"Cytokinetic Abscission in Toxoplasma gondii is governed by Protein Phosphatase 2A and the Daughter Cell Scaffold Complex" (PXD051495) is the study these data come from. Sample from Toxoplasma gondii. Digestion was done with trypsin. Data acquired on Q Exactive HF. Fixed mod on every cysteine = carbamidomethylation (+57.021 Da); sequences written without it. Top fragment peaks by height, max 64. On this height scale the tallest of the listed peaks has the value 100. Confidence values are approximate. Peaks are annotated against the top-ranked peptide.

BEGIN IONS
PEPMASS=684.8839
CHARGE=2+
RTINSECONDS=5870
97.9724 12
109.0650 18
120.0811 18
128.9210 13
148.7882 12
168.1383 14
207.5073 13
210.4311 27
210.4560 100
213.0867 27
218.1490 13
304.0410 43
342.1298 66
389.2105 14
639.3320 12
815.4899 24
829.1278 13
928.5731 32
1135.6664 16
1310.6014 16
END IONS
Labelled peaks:
  218.1490 y2 +AK
  815.4899 y7
  928.5731 y8 +L
  213.0867 b2 +DP
  342.1298 b3 +E
Candidate sequences: {"DPEVLEELLLAK": "90%"}
Calculated mass: 1367.7548 Da
Error: -1.1 ppm
Cleavages seen: 5 of 11
Source protein: Ribosome biogenesis protein NOP53 (TGME49_263440, S8F4Y5)
Protein positions: 330-341
Species: Toxoplasma gondii
Order not shown by the fragments: D1-P2, E6-L10, A11-K12